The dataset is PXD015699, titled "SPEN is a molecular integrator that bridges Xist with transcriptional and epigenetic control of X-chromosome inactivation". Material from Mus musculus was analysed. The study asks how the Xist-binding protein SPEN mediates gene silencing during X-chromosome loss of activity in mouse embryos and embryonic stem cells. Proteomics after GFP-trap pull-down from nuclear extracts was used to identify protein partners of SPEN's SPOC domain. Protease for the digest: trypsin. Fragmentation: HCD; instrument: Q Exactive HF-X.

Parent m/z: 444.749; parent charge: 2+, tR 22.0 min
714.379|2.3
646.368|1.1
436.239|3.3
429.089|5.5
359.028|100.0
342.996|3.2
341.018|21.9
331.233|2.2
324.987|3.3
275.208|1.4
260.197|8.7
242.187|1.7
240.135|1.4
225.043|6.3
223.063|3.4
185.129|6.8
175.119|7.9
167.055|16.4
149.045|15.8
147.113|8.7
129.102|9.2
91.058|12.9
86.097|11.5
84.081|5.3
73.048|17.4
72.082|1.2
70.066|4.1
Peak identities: 86.097: imm L/I | 175.119: y1 | 436.239: precursor-NH3++ | 714.379: b6
Match: REILSDR
Assignment confidence: possible
Also possible: GPSKEELK at M+1 (unlikely)
The evidence is split between these peptides.